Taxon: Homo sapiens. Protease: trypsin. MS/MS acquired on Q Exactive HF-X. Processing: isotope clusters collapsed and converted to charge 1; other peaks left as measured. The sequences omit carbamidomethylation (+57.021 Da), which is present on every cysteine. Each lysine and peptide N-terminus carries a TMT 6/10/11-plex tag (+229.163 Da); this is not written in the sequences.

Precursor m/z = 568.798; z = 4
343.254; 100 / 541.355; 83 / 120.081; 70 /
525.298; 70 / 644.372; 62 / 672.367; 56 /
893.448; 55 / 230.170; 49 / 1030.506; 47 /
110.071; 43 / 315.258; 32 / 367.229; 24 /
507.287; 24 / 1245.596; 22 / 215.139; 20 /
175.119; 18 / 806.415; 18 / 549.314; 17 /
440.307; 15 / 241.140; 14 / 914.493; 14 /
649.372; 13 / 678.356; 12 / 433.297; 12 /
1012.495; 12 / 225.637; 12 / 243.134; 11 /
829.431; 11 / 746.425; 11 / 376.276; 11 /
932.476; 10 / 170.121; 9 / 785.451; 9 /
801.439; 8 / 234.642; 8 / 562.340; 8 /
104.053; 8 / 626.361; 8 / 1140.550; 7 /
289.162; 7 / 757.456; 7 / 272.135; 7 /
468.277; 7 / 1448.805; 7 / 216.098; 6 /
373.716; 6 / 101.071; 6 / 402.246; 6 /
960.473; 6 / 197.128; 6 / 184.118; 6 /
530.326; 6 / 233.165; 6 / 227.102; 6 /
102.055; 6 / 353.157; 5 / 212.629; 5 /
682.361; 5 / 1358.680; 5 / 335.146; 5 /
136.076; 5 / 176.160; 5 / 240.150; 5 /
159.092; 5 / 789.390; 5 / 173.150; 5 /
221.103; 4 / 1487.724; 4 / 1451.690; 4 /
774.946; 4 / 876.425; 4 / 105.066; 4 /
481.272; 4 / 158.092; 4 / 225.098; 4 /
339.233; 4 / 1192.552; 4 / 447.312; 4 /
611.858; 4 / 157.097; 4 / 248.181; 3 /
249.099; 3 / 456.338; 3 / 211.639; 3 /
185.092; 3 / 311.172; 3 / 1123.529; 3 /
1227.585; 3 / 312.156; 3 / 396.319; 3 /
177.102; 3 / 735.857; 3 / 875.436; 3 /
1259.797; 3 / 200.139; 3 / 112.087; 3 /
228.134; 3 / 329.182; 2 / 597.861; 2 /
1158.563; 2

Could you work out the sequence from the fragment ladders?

The uncharged mass of the precursor at m/z 568.798 (4+) is 2271.163 Da.

Take water plus a proton (19.018) as the start and read the y series from the C-terminus:
y1 175.119: +156.101 = R
y2 289.162: +114.043 = N
y3 402.246: +113.084 = L/I
y4 549.314: +147.068 = F
y5 678.356: +129.042 = E
y6 806.415: +128.059 = Q
y7 893.448: +87.033 = S
y8 1030.506: +137.058 = H
y9 1158.563: +128.057 = Q
y10 1245.596: +87.033 = S
y11 1358.680: +113.084 = L/I
y12 1487.724: +129.044 = E
Remaining mass between the last y ion and MH+: 784.45 = an unassigned stretch

Stepping through the b ions from the N-terminus, beginning from a proton (1.007):
b1 367.229: +366.222 = H with the terminal +229.16
b2 468.277: +101.048 = T
b3 525.298: +57.021 = G
b4 672.367: +147.069 = F
b5 785.451: +113.084 = L/I
b6 914.493: +129.042 = E

The matching sequence is HTGFLEISQHSQEFINR, which has a calculated mass of 2271.160 Da. The mass differences alone cannot distinguish L from I.

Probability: 99%
Labelled peaks: 101.07 (immonium Q); 102.06 (immonium E); 110.07 (immonium H); 112.09 (immonium R-NH3); 120.08 (immonium F); 158.09 (y1-NH3); 175.12 (y1); 184.12 (b1^2); 200.14 (int(IN-CO)); 215.14 (int(LE-CO)); 216.10 (int(SQ)); 225.10 (int(HS)); 225.64 (b2-H2O^2); 228.13 (int(IN)); 230.17 (intact tag); 234.64 (b2^2); 243.13 (int(LE)); 272.14 (y2-NH3); 289.16 (y2); 311.17 (int(ISQ-H2O)); 329.18 (int(ISQ)); 335.15 (int(SQH-H2O)); 339.23 (a1); 353.16 (int(SQH)); 367.23 (b1); 402.25 (y3); 468.28 (b2); 507.29 (b3-H2O); 525.30 (b3); 549.31 (y4); 644.37 (a4); 672.37 (b4); 678.36 (y5); 735.86 (y12-NH3^2); 757.46 (a5); 785.45 (b5); 789.39 (y6-NH3); 806.42 (y6); 875.44 (y7-H2O); 876.43 (y7-NH3); 893.45 (y7); 914.49 (b6); 1012.50 (y8-H2O); 1030.51 (y8); 1140.55 (y9-H2O); 1158.56 (y9); 1227.59 (y10-H2O); 1245.60 (y10); 1358.68 (y11); 1487.72 (y12)